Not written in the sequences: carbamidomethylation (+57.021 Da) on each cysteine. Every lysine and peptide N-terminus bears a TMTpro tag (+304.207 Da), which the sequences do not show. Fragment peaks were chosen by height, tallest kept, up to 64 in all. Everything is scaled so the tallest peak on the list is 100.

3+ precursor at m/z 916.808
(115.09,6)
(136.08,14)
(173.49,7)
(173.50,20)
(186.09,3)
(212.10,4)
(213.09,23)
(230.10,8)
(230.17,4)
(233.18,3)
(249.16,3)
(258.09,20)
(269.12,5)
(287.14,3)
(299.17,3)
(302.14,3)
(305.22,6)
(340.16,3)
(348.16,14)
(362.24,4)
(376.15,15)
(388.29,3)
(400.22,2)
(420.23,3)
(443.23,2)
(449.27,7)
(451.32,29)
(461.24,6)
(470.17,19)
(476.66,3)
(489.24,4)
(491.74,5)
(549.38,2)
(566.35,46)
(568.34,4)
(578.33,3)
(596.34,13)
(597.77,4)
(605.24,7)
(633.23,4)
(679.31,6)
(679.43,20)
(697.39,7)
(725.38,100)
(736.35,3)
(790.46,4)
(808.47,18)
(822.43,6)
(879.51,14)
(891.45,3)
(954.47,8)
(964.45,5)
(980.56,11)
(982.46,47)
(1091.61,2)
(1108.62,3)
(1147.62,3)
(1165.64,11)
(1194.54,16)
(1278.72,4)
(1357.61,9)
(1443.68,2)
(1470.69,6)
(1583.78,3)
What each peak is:
136.08 imm. Y
186.09 int(GQ)
213.09 int(PD)
230.10 int(PC-CO)
258.09 int(PC)
269.12 int(GQT-H2O)
287.14 int(GQT)
299.17 int(LGQ)
302.14 int(TAE)
305.22 tag ion
362.24 b1
376.15 int(PDY)
400.22 int(LGQT)
449.27 b2
451.32 y1
470.17 int(PCPD)
489.24 int(PDYI)
566.35 y2
568.34 a3
578.33 b3-H2O
596.34 b3
633.23 int(PCPDY)
679.43 y3
697.39 a4
725.38 b4
790.46 y4-H2O
808.47 y4
822.43 b5
879.51 y5
954.47 a6
964.45 b6-H2O
980.56 y6
982.46 b6
1108.62 y7
1147.62 y8-H2O
1165.64 y8
1194.54 b8
1278.72 y9
1357.61 b9
1470.69 b10
1583.78 b11
Top hit: GSFEPCPDYILGQTAEIDK
Estimated confidence: confident
Elemental formula: C110[13C]14H192N24[15N]4O39S
Calculated mass: 2747.3973 Da
Backbone bonds with an ion: 17 of 18
Precursor neutral mass: 2747.402 Da
Stretches of unproven order: P7-D8

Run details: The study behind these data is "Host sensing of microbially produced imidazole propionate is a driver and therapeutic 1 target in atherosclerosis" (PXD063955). Taxon: Mus musculus. Digested with trypsin. Fragmentation: HCD; instrument: Orbitrap Fusion.